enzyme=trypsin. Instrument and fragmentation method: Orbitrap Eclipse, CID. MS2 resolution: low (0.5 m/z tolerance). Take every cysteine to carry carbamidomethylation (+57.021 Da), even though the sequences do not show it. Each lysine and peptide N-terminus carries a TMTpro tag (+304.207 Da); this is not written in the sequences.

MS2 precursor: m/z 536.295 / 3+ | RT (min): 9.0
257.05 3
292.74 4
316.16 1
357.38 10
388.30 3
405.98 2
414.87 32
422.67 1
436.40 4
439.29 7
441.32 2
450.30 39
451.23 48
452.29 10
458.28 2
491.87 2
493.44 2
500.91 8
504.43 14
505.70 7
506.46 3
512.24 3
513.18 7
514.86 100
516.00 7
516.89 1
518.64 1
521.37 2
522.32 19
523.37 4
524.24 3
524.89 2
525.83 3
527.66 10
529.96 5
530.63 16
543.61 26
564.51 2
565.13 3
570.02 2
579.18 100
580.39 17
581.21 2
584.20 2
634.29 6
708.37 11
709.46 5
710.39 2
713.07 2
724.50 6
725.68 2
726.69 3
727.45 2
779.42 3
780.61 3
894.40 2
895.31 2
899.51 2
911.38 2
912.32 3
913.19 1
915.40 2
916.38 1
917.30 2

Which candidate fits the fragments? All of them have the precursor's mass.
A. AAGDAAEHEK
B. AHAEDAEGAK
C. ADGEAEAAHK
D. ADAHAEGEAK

B (AHAEDAEGAK).

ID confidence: very high
Identified fragments:
  257.05 b2^2+
  292.74 b3^2+
  357.38 b4^2+
  414.87 b5^2+
  450.30 b6^2+
  451.23 y1
  452.29 y1 isotope
  512.24 y7^2+
  513.18 b2
  514.86 b7^2+
  522.32 y2
  523.37 y2 isotope
  530.63 precursor-H2O^3+
  543.61 b8^2+
  579.18 y3 or b9^2+
  708.37 y4
  709.46 y4 isotope
  779.42 y5
  894.40 y6
  895.31 y6 isotope
  899.51 b6